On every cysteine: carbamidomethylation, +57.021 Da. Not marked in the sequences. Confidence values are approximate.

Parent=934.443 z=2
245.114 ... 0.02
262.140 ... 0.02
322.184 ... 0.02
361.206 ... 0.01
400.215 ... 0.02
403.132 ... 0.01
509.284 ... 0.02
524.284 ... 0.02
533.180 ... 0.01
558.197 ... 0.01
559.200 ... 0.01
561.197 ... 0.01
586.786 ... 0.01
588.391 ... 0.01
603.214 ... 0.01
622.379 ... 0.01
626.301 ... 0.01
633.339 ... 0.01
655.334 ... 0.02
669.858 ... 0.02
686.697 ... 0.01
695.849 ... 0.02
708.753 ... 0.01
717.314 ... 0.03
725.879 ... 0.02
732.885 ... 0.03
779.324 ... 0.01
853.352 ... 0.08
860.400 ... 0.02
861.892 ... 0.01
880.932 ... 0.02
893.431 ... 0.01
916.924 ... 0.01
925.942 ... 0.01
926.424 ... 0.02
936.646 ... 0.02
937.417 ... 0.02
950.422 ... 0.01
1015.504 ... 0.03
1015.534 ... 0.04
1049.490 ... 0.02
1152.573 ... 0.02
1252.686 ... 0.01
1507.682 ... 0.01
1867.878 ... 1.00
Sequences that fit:
#1 AGCDQALHPVQQAMVDK | near certain, 99%
Chemical formula: C77H126N24O26S2
Monoisotopic mass: 1866.8717 Da
Protein: Xanthine dehydrogenase small subunit (CCNA_02702, A0A0H3CB95)
Location: 92-108
Observed mass: 1866.871 Da
Order taken from the database: A1-D4, Q5-A6, Q11-M14, D16-K17
Labelled peaks:
245.114 ... 0.02 y2-NH3+
262.140 ... 0.02 y2+
322.184 ... 0.02 unknown
361.206 ... 0.01 y3+
400.215 ... 0.02 unknown
403.132 ... 0.01 unknown
509.284 ... 0.02 unknown
524.284 ... 0.02 unknown
533.180 ... 0.01 unknown
558.197 ... 0.01 unknown
559.200 ... 0.01 unknown
561.197 ... 0.01 unknown
586.786 ... 0.01 unknown
588.391 ... 0.01 unknown
603.214 ... 0.01 b6+
622.379 ... 0.01 unknown
626.301 ... 0.01 unknown
633.339 ... 0.01 y11++
655.334 ... 0.02 unknown
669.858 ... 0.02 unknown
686.697 ... 0.01 unknown
695.849 ... 0.02 unknown
708.753 ... 0.01 unknown
717.314 ... 0.03 unknown
725.879 ... 0.02 unknown
732.885 ... 0.03 y13++
779.324 ... 0.01 unknown
853.352 ... 0.08 b8+
860.400 ... 0.02 unknown
861.892 ... 0.01 y15-NH3++
880.932 ... 0.02 unknown
893.431 ... 0.01 unknown
916.924 ... 0.01 unknown
925.942 ... 0.01 prec-NH3++
926.424 ... 0.02 unknown
936.646 ... 0.02 unknown
937.417 ... 0.02 unknown
950.422 ... 0.01 b9+
1015.504 ... 0.03 unknown
1015.534 ... 0.04 y9+
1049.490 ... 0.02 b10+
1152.573 ... 0.02 y10+
1252.686 ... 0.01 unknown
1507.682 ... 0.01 b14+
1867.878 ... 1.00 prec+

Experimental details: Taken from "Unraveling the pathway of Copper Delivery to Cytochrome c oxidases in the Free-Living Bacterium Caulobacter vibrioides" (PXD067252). The material is from Caulobacter vibrioides NA1000. Sample conditions: strain: NA1000; material: whole cells. Digest: trypsin. Data were collected on timsTOF Pro.